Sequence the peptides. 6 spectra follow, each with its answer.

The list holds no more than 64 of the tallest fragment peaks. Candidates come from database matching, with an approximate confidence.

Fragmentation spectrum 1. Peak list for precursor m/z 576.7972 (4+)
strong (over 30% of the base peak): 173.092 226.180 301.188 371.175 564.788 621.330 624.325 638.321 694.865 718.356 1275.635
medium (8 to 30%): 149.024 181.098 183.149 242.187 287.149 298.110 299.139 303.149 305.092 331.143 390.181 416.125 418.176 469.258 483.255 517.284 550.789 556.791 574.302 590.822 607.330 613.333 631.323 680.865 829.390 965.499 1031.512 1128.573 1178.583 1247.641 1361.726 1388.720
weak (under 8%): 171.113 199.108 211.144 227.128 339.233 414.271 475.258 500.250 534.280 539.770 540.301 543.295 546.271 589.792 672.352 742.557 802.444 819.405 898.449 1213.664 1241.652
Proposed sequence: IPC(cam)KRFIYYFPTSGGC(cam)IKP, highly likely
Share of listed intensity explained: 27% | Cleavages seen: 10 of 18 | Species: Mus musculus
Interpreted peaks:
y(4) 517.284
y(5) 574.302
y(6) 631.323
y(7) 718.356
y(8) 819.405
b(2) 211.144
b(3) 371.175
b(6) 802.444
b(9) 1241.652
b(9)^2 621.330
b(10) 1388.720
b(10)^2 694.865
y(4)-NH3 500.250
y(9)-H2O 898.449
a(2) 183.149
a(9) 1213.664
internal GC(cam)I 331.143

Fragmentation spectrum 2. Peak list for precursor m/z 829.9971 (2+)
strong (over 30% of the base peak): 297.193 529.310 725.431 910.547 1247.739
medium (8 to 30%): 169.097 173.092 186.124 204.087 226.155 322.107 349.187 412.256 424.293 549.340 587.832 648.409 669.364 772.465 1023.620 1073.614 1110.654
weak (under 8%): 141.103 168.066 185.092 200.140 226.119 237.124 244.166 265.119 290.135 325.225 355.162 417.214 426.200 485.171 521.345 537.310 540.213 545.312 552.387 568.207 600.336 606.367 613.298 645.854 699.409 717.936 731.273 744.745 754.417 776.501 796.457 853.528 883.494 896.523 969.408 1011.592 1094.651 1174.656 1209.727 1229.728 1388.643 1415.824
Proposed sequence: (pyro)-QIPKVVKSPSSLPAKP, almost certain
Share of listed intensity explained: 36% | Cleavages seen: 10 of 15 | Species: Mus musculus
Interpreted peaks:
y(2) 244.166
y(4) 412.256
y(7) 699.409
y(8) 796.457
y(9) 883.494
y(10) 1011.592
y(11) 1110.654
y(12) 1209.727
y(14)^2 717.936
b(5) 549.340
b(6) 648.409
b(7) 776.501
b(12) 1247.739
b(14) 1415.824
b(15)^2 772.465
y(2)-H2O 226.155
y(3)-H2O 297.193
b(12)-H2O 1229.728
a(5) 521.345
internal PKV 325.225
internal PKVV 424.293
internal PKVVK 552.387

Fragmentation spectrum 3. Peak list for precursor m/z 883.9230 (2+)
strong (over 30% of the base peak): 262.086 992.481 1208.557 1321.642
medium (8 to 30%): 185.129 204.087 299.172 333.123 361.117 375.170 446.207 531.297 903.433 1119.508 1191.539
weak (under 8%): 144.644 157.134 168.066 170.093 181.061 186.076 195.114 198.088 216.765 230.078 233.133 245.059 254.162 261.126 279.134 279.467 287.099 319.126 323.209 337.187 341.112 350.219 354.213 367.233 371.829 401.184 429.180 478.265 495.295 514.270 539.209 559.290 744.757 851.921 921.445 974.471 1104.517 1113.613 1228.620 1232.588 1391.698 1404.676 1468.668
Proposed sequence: LANM(ox)ISEPRISYGNDA, almost certain
Share of listed intensity explained: 78% | Cleavages seen: 8 of 15 | Species: Mus musculus
Interpreted peaks:
y(3) 319.126
y(5) 539.209
y(9) 992.481
y(11) 1208.557
y(12) 1321.642
y(13) 1468.668
b(2) 185.129
b(3) 299.172
b(4) 446.207
b(5) 559.290
b(11) 1228.620
b(12) 1391.698
y(9)-H2O 974.471
y(11)-NH3 1191.539
y(13)-CH4SO 1404.676
b(4)-NH3 429.180
b(5)-CH4SO 495.295
a(2) 157.134
a(5) 531.297
prec-CH4SO^2 851.921
internal ND 230.078
internal M(ox)I-CO 233.133
internal PR 254.162
internal M(ox)I 261.126
internal NM(ox) 262.086
internal GND 287.099
internal ANM(ox) 333.123
internal NM(ox)I 375.170

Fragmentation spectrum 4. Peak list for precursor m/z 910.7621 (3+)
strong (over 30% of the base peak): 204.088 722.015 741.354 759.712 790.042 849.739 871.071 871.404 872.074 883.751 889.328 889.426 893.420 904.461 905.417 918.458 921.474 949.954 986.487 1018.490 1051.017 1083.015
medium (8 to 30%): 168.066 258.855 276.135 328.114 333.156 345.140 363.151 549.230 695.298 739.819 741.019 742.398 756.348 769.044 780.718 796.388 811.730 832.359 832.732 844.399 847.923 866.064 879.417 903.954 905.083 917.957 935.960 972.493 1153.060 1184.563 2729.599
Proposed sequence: (pyro)-QEM(ox)EKEDRRYNPPIIHQGFQDT, highly likely
Share of listed intensity explained: 33% | Cleavages seen: 6 of 21 | Species: Mus musculus
Interpreted peaks:
y(3) 363.151
y(6) 695.298
y(7) 832.359
y(15)^2 921.474
b(7) 889.328
b(11)^2 739.819
b(14)^2 893.420
b(15)^2 949.954
b(16)^2 1018.490
b(19)^2 1184.563
y(3)-H2O 345.140
y(5)-H2O 549.230
prec-CH4SO^3 889.426
prec-NH3^3 905.083
internal QGF 333.156
prec-NH3^3 M+1 905.417

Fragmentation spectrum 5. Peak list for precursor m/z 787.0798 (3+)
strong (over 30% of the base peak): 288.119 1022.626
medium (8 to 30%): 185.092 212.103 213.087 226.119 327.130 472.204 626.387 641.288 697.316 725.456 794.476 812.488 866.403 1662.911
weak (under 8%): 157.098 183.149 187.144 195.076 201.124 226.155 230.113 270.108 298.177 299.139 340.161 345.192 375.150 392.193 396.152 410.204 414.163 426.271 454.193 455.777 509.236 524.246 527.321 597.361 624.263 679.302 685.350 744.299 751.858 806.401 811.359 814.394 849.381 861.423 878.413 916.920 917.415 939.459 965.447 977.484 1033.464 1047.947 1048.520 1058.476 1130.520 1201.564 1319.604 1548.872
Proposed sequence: KPTVTVVSPLPNDSINPQPSPDG, almost certain
Share of listed intensity explained: 77% | Cleavages seen: 12 of 22 | Species: Mus musculus
Interpreted peaks:
y(3) 288.119
y(4) 375.150
y(5) 472.204
y(7) 697.316
y(8) 811.359
b(2) 226.155
b(4) 426.271
b(5) 527.321
b(6) 626.387
b(7) 725.456
b(8) 812.488
b(10) 1022.626
b(15) 1548.872
b(16) 1662.911
y(3)-H2O 270.108
y(5)-H2O 454.193
y(7)-H2O 679.302
b(8)-H2O 794.476
internal SP-CO 157.098
internal SP 185.092
internal TV 201.124
internal PN 212.103
internal PD 213.087
internal PQ 226.119
internal PTV 298.177
internal PND 327.130
internal NPQ 340.161
internal PQPS 410.204
internal PNDS 414.163
internal PTVTVV 597.361
internal PNDSIN 641.288

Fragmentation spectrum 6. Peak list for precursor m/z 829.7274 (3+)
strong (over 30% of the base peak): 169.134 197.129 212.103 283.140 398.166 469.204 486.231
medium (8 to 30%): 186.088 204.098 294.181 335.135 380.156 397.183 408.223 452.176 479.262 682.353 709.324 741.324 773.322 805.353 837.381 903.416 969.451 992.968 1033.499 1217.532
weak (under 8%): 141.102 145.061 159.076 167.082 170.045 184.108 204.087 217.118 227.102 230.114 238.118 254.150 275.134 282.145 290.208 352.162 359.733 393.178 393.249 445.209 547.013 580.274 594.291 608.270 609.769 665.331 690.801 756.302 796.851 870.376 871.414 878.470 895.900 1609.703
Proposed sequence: GPDGKGM(ox)NPPSYYTQPVPVPNANA, highly likely
Share of listed intensity explained: 54% | Cleavages seen: 10 of 23 | Species: Mus musculus
Interpreted peaks:
y(2) 204.098
y(3) 275.134
y(5) 486.231
y(7) 682.353
y(9) 878.470
b(8) 773.322
b(9) 870.376
b(12) 1217.532
b(13)^2 690.801
b(14)^2 741.324
b(15) 1609.703
b(15)^2 805.353
b(17)^2 903.416
y(2)-H2O 186.088
y(5)-NH3 469.204
y(7)-NH3 665.331
b(8)-CH4SO 709.324
b(8)-NH3 756.302
b(15)-NH3^2 796.851
b(19)-NH3^2 992.968
internal PPS 282.145
internal PNA 283.140
internal PVP 294.181
internal YTQ 393.178
internal PVPV 393.249
internal PNAN 397.183
internal PVPN 408.223
internal PPSY 445.209
internal PVPNA 479.262
internal PPSYY 608.270

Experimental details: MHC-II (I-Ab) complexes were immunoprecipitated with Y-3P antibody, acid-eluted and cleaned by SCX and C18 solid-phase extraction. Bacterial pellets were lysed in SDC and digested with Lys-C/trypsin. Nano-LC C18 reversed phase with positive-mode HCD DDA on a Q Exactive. Digestion enzyme: none used. These spectra were measured on Q Exactive.